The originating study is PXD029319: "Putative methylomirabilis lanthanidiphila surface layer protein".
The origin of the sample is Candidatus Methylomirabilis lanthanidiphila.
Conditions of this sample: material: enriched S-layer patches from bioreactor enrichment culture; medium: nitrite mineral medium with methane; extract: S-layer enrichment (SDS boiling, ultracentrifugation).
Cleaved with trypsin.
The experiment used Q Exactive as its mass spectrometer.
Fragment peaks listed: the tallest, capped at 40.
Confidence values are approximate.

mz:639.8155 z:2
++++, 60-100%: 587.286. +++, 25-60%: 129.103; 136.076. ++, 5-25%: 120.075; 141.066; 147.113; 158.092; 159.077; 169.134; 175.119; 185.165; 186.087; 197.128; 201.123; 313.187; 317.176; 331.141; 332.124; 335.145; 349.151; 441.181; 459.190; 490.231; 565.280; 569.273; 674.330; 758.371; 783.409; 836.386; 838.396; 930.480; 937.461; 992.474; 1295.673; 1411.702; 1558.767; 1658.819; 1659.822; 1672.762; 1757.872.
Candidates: {"QGYFPVPPMDK": "99%"}
Elemental formula: C60H87N13O16S; Precursor error: +3.9 ppm; Explained intensity: 60%; Bonds covered: 6 of 10; Taxon: Candidatus Methylomirabilis; Neutral mass: 1277.616 Da
Identified fragments: 587.286 = y5+, 136.076 = Imm-Y, 129.103 = y1-H2O+, 349.151 = b3+, 783.409 = y7+, 186.087 = b2+, 441.181 = int. PPMD, 169.134 = int. PV-CO, 490.231 = y4+, 147.113 = y1+, 674.330 = b6-H2O+, 332.124 = b3-NH3+, 930.480 = y8+, 197.128 = int. PV, 569.273 = y5-H2O+, 158.092 = a2+, 331.141 = b3-H2O+